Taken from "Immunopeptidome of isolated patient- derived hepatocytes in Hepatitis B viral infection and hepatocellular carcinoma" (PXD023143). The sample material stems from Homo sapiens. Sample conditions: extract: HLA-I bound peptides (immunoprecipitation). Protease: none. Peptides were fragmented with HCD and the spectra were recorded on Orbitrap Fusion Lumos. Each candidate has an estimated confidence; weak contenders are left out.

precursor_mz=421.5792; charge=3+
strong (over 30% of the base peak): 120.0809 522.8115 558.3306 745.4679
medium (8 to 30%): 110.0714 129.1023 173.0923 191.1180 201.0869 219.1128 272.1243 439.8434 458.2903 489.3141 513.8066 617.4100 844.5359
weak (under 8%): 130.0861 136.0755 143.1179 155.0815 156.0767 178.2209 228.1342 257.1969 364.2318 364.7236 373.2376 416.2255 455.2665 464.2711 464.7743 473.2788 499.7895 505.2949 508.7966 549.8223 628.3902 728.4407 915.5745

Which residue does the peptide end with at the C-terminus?
V = valine.

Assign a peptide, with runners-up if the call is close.
FAEAVQKSRKV
Est. probability: 0.99

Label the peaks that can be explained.
489.3141  y4
617.4100  y5
745.4679  y6
373.2376  y6 2+
844.5359  y7
915.5745  y8
458.2903  y8 2+
522.8115  y9 2+
558.3306  y10 2+
219.1128  b2
728.4407  y6-NH3
364.2318  y6-H2O 2+
364.7236  y6-NH3 2+
513.8066  y9-H2O 2+
549.8223  y10-NH3 2+
191.1180  a2
173.0923  int(AE-CO)
201.0869  int(AE)
228.1342  int(VQ)
272.1243  int(AEA)
120.0809  immonium F

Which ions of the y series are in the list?
y4, y5, y6, y7, y8, y9 and y10.